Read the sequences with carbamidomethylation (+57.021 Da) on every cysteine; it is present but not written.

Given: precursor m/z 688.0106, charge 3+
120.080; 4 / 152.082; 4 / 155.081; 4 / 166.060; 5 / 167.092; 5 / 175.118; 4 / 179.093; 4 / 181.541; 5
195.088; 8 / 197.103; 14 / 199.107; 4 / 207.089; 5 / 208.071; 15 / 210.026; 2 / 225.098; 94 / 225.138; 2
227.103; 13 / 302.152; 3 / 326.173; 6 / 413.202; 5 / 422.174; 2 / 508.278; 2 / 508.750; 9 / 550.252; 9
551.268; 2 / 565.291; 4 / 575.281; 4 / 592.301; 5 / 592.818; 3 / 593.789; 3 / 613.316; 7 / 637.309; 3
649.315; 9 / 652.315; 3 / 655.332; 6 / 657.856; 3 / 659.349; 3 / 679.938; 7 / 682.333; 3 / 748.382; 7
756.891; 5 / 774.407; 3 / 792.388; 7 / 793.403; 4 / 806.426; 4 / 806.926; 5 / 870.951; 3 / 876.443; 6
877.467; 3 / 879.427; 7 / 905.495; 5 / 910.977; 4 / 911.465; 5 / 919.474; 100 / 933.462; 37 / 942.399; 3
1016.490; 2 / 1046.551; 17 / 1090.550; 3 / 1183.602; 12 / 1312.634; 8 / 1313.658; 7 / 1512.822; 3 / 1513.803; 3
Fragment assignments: 175.118 -> y1 +R | 422.174 -> y3 +CS | 649.315 -> y5 +VQ | 748.382 -> y6 +V | 876.443 -> y7 +Q | 933.462 -> y8 +G | 1046.551 -> y9 +L | 1183.602 -> y10 +H | 592.301 -> y10++ | 1312.634 -> y11 +E | 806.426 -> y14++ +VSI | 870.951 -> y15++ +E | 919.474 -> y16++ +P | 613.316 -> y16+++ | 225.098 -> b2 +SH | 550.252 -> b5 +PEV | 637.309 -> b6 +S | 879.427 -> b8 +IE | 1016.490 -> b9 +H | 508.750 -> b9++ | 565.291 -> b10++ +L | 593.789 -> b11++ +G | 756.891 -> b14++ +QVV | 207.089 -> b2-H2O | 197.103 -> a2 | 682.333 -> parent-NH3+++ | 199.107 -> internal PE-CO | 227.103 -> internal PE | 326.173 -> internal PEV | 655.332 -> internal PEVSIE | 806.926 -> y14++ isotope
Candidates:
- SHPEVSIEHLGQVVQCSR | 0.99
Mods: only the fixed ones
Calculated monoisotopic mass: 2061.0062 Da
Precursor mass error: +1.8 ppm
Matched intensity: 74%
Backbone bonds with an ion: 15 of 17
From protein: Mucin-5AC (MUC5AC, P98088)
Species: Homo sapiens
Neutral mass: 2061.010 Da
Order not shown by the fragments: S1-H2, C16-S17

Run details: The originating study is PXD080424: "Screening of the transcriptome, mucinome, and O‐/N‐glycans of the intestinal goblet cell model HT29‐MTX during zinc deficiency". Origin (species): Homo sapiens. For digestion, trypsin was used. Which instrument and fragmentation? Orbitrap Eclipse and HCD.